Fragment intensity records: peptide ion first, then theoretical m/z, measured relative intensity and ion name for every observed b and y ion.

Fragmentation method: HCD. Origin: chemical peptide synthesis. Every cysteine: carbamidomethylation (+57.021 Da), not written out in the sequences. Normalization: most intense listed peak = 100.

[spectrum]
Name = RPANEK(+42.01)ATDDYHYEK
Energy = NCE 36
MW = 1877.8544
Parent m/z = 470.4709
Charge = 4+
Product m/z	RA	label
147.113	42	y1
254.161	25	b2
276.155	11	y2
288.642	5	y4^2
325.198	26	b3
370.174	8	y5^2
427.688	10	y6^2
439.241	56	b4
485.201	17	y7^2
535.725	25	y8^2
568.284	100	b5
571.243	4	y9^2
576.278	32	y4
738.389	4	b6
739.341	26	y5
854.368	27	y6
969.395	41	y7
1070.443	11	y8

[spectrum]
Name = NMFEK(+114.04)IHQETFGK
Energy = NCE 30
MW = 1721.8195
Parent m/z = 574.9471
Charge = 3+
Product m/z	RA	label
147.113	9	y1
204.134	10	y2
246.091	12	b2
351.203	5	y3
393.159	4	b3
423.709	4	y7^2
452.250	4	y4
480.251	3	y8^2
581.293	6	y5
601.320	15	y9^2
665.841	22	y10^2
709.352	7	y6
739.375	100	y11^2
804.896	11	y12^2
846.410	14	y7
959.495	7	y8
1201.632	1	y9

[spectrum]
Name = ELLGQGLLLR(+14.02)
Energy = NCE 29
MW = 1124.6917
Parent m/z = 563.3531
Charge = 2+
Product m/z	RA	label
189.135	10	y1
243.134	45	b2
302.219	9	y2
356.218	4	b3
357.237	5	y6^2
385.748	1	y7^2
413.239	2	b4
415.303	17	y3
442.290	10	y8^2
498.832	2	y9^2
528.387	9	y4
541.298	1	b5
585.408	73	y5
713.467	20	y6
770.488	100	y7
883.572	48	y8

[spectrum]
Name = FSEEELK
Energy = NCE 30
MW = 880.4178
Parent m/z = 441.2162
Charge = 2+
Product m/z	RA	label
147.113	22	y1
235.108	15	b2
260.197	27	y2
389.239	7	y3
518.282	15	y4
647.325	43	y5
734.357	100	y6

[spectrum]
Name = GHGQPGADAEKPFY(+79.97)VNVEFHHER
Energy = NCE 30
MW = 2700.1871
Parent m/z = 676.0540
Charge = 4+
Product m/z	RA	label
175.119	14	y1
195.088	62	b2
252.109	17	b3
289.643	12	y4^2
304.162	8	y2
363.178	16	y5^2
380.168	37	b4
396.175	4	b9^2
427.699	8	y6^2
441.220	24	y3
477.220	9	b5
534.242	8	b6
551.912	33	y12^3
573.270	3	b12^2
578.279	23	y4
594.610	6	y13^3
605.279	9	b7
646.805	6	b13^2
661.303	11	y15^3
705.304	6	y10^2
720.306	9	b8
725.348	31	y5
768.319	8	b14^2
774.683	95	y19^3
791.343	13	b9
817.854	12	b15^2
827.364	100	y12^2
836.376	16	y21^3
854.390	29	y6
874.875	11	b16^2
891.412	8	y13^2
920.386	24	b10
953.459	7	y7
988.931	3	b18^2
991.451	5	y15^2
1048.481	6	b11
1067.502	13	y8
1084.484	4	y17^2
1161.521	15	y19^2
1166.570	5	y9

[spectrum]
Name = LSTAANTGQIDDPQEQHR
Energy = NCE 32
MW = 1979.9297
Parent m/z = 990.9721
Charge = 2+
Product m/z	RA	label
175.119	11	y1
201.123	3	b2
302.171	4	b3
312.178	9	y2
373.208	2	b4
440.236	10	y3
444.245	2	b5
558.288	2	b6
569.279	6	y4
659.336	3	b7
661.808	2	y11^2
697.338	2	y5
712.332	1	y12^2
716.357	1	b8
769.353	2	y13^2
794.390	100	y6
804.872	2	y14^2
840.390	3	y15^2
844.416	2	b9
890.914	3	y16^2
909.417	21	y7
934.430	1	y17^2
957.500	1	b10
1024.444	20	y8
1137.528	13	y9
1187.554	2	b12
1265.587	4	y10
1322.608	18	y11
1423.656	9	y12
1537.699	5	y13
1608.736	3	y14

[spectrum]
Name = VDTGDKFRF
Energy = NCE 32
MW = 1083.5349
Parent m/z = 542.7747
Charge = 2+
Product m/z	RA	label
166.086	27	y1
215.103	27	b2
299.179	3	y4^2
322.187	6	y2
356.692	5	y5^2
385.203	20	y6^2
435.727	100	y7^2
460.235	7	b8^2
469.256	31	y3
493.241	63	y8^2
597.351	23	y4
712.378	11	y5
769.399	33	y6
870.447	38	y7
985.474	33	y8

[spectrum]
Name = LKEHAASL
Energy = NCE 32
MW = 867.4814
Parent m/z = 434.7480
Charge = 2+
Product m/z	RA	label
110.071	13	immonium H
132.102	73	y1
219.134	100	y2
242.186	8	b2
254.648	8	b4^2
290.171	19	y3
325.685	23	b6^2
369.201	22	b7^2
371.229	5	b3
378.206	23	y7^2
498.267	17	y5
508.288	16	b4
579.325	20	b5
627.310	20	y6
650.362	23	b6
737.394	32	b7
755.405	54	y7

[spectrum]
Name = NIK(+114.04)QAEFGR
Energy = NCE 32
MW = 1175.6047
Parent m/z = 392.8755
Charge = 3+
Product m/z	RA	label
175.119	19	y1
190.108	4	y3^2
228.134	10	b2
232.140	35	y2
354.177	6	y6^2
379.209	100	y3
470.272	9	b3
475.246	7	y7^2
508.251	49	y4
579.289	70	y5
707.347	29	y6
949.485	2	y7